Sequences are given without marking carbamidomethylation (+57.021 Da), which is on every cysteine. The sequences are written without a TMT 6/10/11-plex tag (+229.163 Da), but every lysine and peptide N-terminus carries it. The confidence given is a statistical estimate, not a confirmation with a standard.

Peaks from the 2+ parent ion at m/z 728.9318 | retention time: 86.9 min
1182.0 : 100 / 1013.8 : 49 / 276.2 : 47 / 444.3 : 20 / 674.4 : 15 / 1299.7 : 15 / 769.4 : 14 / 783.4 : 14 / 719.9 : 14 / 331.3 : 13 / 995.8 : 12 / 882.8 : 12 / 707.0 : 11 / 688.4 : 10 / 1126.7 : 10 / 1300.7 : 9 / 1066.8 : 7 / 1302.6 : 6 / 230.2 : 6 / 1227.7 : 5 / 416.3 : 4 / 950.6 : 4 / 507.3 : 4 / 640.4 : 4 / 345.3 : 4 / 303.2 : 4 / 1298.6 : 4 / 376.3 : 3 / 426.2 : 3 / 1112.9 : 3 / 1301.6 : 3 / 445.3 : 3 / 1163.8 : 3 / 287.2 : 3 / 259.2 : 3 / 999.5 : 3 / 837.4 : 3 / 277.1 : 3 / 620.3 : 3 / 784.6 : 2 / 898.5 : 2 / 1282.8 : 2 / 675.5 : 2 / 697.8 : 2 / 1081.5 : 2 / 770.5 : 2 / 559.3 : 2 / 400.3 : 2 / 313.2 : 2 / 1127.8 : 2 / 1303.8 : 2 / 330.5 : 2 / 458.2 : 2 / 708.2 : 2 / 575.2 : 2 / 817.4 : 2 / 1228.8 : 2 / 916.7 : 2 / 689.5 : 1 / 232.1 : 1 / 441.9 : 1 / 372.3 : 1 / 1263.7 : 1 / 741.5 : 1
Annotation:
276.2  y2
688.4  y6
1013.8  y9
507.3  y9++
1126.7  y10
331.3  b1
444.3  b2
640.4  b4
769.4  b5
882.8  b6
995.8  b7
1066.8  b8
1182.0  b9
1282.8  b10
259.2  y2-NH3
898.5  y8-H2O
426.2  b2-H2O
1163.8  b9-H2O
303.2  a1
416.3  a2
719.9  p-H2O++
689.5  y6 M+1
770.5  b5 M+1
1127.8  y10 M+1
Hits: {"TLPVELLADTR": "very high"}
Error: -0.6 ppm
Backbone bonds with an ion: 9 of 10
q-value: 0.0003
Observed mass: 1455.849 Da
Residues whose order the peaks leave open: P3-V4

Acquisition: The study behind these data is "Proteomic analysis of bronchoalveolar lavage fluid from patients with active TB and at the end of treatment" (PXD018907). The origin of the sample is Homo sapiens. The sample: material: bronchoalveolar lavage fluid supernatant; mixed groups: active TB pretreatment and end of treatment in one TMT set; extract: albumin and IgG depleted, C18 StageTip fractionated peptides; fraction: fraction 4. Proteolysis: trypsin. Instrument: Orbitrap Fusion Lumos, CID. Expect fragment mass errors of up to 0.5 m/z.